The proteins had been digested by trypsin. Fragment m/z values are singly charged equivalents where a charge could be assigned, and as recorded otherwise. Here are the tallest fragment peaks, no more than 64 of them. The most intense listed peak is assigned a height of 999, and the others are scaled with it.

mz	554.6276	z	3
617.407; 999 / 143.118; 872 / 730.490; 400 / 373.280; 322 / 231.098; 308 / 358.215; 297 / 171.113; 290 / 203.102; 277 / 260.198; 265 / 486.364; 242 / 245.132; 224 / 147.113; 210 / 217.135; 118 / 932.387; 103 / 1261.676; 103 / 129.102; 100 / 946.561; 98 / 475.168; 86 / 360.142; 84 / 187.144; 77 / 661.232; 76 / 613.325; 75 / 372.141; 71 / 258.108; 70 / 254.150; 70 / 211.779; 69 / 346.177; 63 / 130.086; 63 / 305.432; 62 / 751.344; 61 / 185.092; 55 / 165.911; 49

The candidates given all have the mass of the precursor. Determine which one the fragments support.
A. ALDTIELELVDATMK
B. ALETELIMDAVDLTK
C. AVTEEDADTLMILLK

Answer: C

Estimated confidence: 0.99
Peaks accounted for:
617.407	y5
143.118	a2
730.490	y6
373.280	y3
231.098	internal TE
358.215	internal LMI
171.113	b2
203.102	internal TE-28
260.198	y2
486.364	y4
245.132	internal LM
147.113	y1
217.135	internal LM-28
932.387	b9
1261.676	y11
129.102	y1-18
946.561	y8
475.168	internal TEED
360.142	internal TEE
187.144	y3^2
254.150	b3-18
346.177	internal TLM
130.086	y1-17